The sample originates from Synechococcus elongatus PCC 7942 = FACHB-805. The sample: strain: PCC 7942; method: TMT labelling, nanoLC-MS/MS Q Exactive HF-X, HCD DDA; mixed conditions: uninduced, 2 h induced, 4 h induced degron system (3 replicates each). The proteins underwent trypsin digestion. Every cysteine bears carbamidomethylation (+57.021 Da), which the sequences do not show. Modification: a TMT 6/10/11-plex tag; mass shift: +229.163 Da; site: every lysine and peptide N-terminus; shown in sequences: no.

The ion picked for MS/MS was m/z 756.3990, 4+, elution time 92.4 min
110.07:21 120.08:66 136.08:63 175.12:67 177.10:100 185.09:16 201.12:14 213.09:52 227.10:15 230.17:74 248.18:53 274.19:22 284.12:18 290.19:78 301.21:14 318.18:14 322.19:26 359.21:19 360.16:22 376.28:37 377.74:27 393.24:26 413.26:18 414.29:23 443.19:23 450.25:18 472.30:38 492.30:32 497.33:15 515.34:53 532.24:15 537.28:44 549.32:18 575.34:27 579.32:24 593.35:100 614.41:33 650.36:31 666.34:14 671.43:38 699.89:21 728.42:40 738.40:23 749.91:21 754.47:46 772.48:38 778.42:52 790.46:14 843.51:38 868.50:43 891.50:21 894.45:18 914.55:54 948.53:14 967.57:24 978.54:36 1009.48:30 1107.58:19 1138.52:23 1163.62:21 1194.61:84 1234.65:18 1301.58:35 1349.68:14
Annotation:
175.12,y1
322.19,y2
450.25,y3
537.28,y4
650.36,y5
778.42,y6
891.50,y7
978.54,y8
1163.62,y10
1234.65,y11
1349.68,y12
301.21,b1
414.29,b2
515.34,b3
614.41,b4
671.43,b5
772.48,b6
843.51,b7
914.55,b8
666.34,y12-18^2
497.33,b3-18
754.47,b6-18
284.12,int. APD
360.16,int. PDF
532.24,int. PDFTA
120.08,imm F
230.17,cleaved tag
Proposed sequence: ALTVGTAAPDFTALDDAGQSIQLSQFR, probability 99%
Elemental formula: C130[13C]4H213N34[15N]O44
Monoisotopic mass: 3021.5610 Da
Precursor mass error: +1.9 ppm
Bonds covered: 19 of 26
Organism: Synechococcus elongatus
Neutral mass: 3021.567 Da
Order not shown by the fragments: P9-D15, G18-Q19
Likely co-fragmented peptide: EIPADIVYEDDLCLAFR/3 at m/z 756.72, with b2 472.30, b6 868.50, y7 894.45, b7 967.57, y8 1009.48, y9 1138.52, y10 1301.58